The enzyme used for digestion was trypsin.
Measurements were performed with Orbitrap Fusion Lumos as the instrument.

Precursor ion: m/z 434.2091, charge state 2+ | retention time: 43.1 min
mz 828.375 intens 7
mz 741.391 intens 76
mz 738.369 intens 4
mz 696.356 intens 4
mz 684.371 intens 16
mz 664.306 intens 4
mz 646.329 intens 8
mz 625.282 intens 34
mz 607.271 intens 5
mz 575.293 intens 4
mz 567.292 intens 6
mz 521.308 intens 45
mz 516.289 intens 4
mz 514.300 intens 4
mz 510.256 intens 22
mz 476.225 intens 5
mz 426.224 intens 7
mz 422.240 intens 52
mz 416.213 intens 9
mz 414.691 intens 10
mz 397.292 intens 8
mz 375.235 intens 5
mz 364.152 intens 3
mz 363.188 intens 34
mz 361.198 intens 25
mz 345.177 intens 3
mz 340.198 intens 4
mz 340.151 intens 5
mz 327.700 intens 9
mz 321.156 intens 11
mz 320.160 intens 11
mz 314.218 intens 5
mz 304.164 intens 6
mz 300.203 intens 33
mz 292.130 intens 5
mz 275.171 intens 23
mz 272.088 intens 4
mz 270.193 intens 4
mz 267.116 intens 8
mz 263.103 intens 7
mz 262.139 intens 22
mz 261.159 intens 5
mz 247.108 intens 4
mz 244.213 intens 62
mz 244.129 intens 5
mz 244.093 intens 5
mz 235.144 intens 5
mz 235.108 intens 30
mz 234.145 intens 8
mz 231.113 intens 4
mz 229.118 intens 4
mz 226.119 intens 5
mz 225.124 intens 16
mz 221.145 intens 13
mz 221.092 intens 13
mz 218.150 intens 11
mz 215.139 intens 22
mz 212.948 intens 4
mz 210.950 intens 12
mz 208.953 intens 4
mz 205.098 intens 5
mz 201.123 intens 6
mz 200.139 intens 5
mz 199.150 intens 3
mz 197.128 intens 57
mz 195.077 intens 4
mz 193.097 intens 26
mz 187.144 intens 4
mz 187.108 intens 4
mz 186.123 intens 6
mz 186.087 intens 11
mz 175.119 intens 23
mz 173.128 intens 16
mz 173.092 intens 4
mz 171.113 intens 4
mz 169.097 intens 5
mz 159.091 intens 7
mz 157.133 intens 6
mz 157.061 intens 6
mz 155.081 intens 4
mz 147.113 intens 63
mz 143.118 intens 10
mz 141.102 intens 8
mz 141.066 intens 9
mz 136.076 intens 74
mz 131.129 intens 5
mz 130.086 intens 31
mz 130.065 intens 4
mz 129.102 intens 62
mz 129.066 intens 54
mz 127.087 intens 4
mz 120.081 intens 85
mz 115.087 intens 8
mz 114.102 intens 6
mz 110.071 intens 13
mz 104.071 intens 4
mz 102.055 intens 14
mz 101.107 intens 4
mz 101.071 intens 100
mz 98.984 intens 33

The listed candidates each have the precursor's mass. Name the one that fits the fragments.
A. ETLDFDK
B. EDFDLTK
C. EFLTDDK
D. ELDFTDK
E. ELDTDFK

It's D: ELDFTDK.

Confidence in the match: 99%
Peaks accounted for:
m/z 101.107: K immonium
m/z 102.055: a1
m/z 120.081: F immonium
m/z 129.102: y1-H2O
m/z 130.086: y1-NH3
m/z 147.113: y1
m/z 215.139: a2
m/z 225.124: b2-H2O
m/z 244.129: y2-H2O
m/z 262.139: y2
m/z 340.151: b3-H2O
m/z 345.177: y3-H2O
m/z 363.188: y3
m/z 364.152: DFT internal
m/z 510.256: y4
m/z 607.271: y5-H2O
m/z 625.282: y5
m/z 738.369: y6